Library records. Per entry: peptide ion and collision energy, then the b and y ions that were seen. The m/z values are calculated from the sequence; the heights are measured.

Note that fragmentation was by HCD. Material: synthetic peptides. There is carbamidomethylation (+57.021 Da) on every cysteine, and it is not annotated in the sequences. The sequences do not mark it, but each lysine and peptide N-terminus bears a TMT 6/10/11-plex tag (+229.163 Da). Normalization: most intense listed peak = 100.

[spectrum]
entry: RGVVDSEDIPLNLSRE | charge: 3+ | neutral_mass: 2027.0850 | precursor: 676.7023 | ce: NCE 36
mz|I(rel) [%]|ion
148.060|2|y1
321.218|1|b4^2
378.732|36|b5^2
391.194|3|y3
414.732|12|y7^2
422.248|2|b6^2
486.769|6|b7^2
504.278|4|y4
544.283|100|b8^2
600.825|14|b9^2
618.321|15|y5
649.351|3|b10^2
705.893|1|b11^2
731.405|11|y6
756.457|3|b5
762.915|1|b12^2
828.457|45|y7
843.489|1|b6
941.541|6|y8
1056.568|2|y9
1087.558|17|b8
1200.642|2|b9
1272.643|2|y11

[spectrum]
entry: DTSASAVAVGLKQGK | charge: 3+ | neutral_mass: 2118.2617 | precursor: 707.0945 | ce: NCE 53
mz|I(rel) [%]|ion
345.197|100|b1
376.276|18|y1
433.297|29|y2
446.245|37|b2
533.277|49|b3
561.356|11|y3
604.314|45|b4
691.346|69|b5
762.383|43|b6
861.452|17|b7
932.489|6|b8

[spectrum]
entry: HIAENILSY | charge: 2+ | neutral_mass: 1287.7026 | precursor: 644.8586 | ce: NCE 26
mz|I(rel) [%]|ion
182.081|7|y1
269.113|23|y2
340.700|3|b4^2
367.229|2|b1
382.197|5|y3
397.722|100|b5^2
454.264|92|b6^2
480.313|4|b2
510.806|16|b7^2
551.350|5|b3
554.322|16|b8^2
680.393|8|b4
794.436|41|b5
907.520|50|b6
1020.604|29|b7
1107.636|2|b8

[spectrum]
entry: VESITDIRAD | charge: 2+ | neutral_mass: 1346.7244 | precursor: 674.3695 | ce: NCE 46
mz|I(rel) [%]|ion
134.045|3|y1
205.082|3|y2
329.239|20|b1
361.183|9|y3
458.281|32|b2
474.267|100|y4
545.313|47|b3
572.332|1|b8^2
589.294|2|y5
658.397|15|b4
690.342|2|y6
759.445|7|b5
803.426|2|y7
874.472|35|b6
890.458|4|y8
987.556|2|b7
1019.500|2|y9

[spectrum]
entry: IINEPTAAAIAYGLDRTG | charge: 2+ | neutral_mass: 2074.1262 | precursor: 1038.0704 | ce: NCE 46
mz|I(rel) [%]|ion
177.087|4|y2
333.188|50|y3
343.254|100|b1
448.215|5|y4
456.338|34|b2
483.256|3|y9^2
561.299|2|y5
570.381|33|b3
618.321|5|y6
699.424|26|b4
781.384|3|y7
852.421|5|y8
897.524|4|b6
965.505|2|y9
968.561|4|b7
1036.542|2|y10
1039.599|4|b8
1107.579|2|y11
1110.636|3|b9
1178.616|2|y12
1376.717|8|y14

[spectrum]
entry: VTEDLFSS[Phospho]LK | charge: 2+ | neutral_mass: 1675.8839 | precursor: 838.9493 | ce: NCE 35
mz|I(rel) [%]|ion
329.239|63|b1
376.276|76|y1
430.286|20|b2
489.360|45|y2
559.329|22|b3
656.358|4|y3
674.356|100|b4
787.440|41|b5
934.508|33|b6
1003.543|10|y6

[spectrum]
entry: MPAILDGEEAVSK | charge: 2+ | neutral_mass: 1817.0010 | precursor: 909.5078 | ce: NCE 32
mz|I(rel) [%]|ion
361.211|100|b1
376.276|26|y1
458.263|4|b2
463.308|35|y2
529.301|17|b3
562.376|15|y3
633.413|17|y4
642.385|22|b4
755.469|11|b5
762.456|13|y5
870.496|32|b6
891.498|4|y6
927.517|2|b7
948.520|42|y7
1056.560|6|b8
1063.547|18|y8
1176.631|16|y9
1185.602|5|b9
1256.639|6|b10
1289.715|5|y10
1355.708|5|b11
1360.752|2|y11
1457.805|35|y12

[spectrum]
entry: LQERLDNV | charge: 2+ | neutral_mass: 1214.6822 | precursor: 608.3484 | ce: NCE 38
mz|I(rel) [%]|ion
118.086|1|y1
232.129|3|y2
343.254|15|b1
378.732|16|b4^2
435.274|2|b5^2
471.313|16|b2
492.787|100|b6^2
549.809|14|b7^2
600.355|16|b3
616.341|7|y5
745.384|2|y6
756.457|1|b4
873.442|8|y7
984.568|1|b6

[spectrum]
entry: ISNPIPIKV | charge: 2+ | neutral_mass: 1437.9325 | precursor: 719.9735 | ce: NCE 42
mz|I(rel) [%]|ion
343.254|53|b1
430.286|36|b2
475.344|34|y2
544.329|76|b3
588.428|6|y3
641.382|28|b4
661.434|4|b8^2
685.481|100|y4
754.466|26|b5
798.565|4|y5
851.519|1|b6
895.618|12|y6
964.603|2|b7
1009.661|2|y7
1096.693|3|y8

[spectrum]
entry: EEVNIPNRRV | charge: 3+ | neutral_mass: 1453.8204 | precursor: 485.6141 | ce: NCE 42
mz|I(rel) [%]|ion
215.648|1|y3^2
274.187|8|y2
321.196|7|y5^2
359.213|28|b1
377.738|4|y6^2
434.759|15|y7^2
484.293|9|y8^2
488.255|100|b2
544.331|1|y4
548.815|7|y9^2
587.324|56|b3
591.327|5|b8^2
641.384|8|y5
701.367|59|b4
814.451|3|b5
868.511|1|y7

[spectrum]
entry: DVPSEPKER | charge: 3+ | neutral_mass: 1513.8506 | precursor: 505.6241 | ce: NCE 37
mz|I(rel) [%]|ion
175.119|49|y1
345.197|60|b1
379.740|100|y4^2
444.266|84|b2
487.777|3|y6^2
536.303|67|y7^2
541.318|5|b3
585.838|85|y8^2
606.355|14|b7^2
628.350|35|b4
670.877|47|b8^2
757.393|57|b5
758.472|10|y4
974.547|8|y6
1071.600|23|y7